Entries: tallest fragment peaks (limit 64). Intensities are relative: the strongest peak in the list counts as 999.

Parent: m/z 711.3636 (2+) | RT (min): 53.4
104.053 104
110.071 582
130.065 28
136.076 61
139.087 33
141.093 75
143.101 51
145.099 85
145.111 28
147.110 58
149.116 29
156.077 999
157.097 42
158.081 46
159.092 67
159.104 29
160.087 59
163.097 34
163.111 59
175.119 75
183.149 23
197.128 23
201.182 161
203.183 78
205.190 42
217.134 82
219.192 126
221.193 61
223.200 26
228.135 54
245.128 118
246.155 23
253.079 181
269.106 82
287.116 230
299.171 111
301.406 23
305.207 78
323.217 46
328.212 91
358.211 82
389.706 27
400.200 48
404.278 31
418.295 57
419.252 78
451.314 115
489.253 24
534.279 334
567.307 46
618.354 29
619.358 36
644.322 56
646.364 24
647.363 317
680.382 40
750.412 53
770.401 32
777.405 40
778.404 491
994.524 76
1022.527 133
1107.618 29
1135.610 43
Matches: {"[iTRAQ8plex]-NDLMPFLMH": 0.99}
Modified residues: an iTRAQ 8-plex tag on the N-terminus; Molecular formula: C57[13C]7H100N15[15N]O16S2; Error: -1.6 ppm; Protein: Uncharacterized protein (C7M84_013623, A0A423SVJ0); Measured neutral mass: 1420.713 Da; Peptide ends: one end was not made by the enzyme
Identified fragments: 104.053 = imm. M | 110.071 = imm. H | 156.077 = y1 | 217.134 = internal PF-CO | 245.128 = internal PF | 269.106 = y2-H2O | 287.116 = y2 | 358.211 = internal PFL | 400.200 = y3 | 419.252 = b1 | 489.253 = internal LMPF | 534.279 = b2 | 644.322 = y5 | 647.363 = b3 | 750.412 = a4 | 778.404 = b4 | 994.524 = a6 | 1022.527 = b6 | 1107.618 = a7 | 1135.610 = b7

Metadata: organism=Penaeus vannamei. Sample conditions: material: hepatopancreas; treatment: white spot syndrome virus infection; time: 12 h post infection. The digest was prepared with trypsin. These spectra were measured on Q Exactive HF.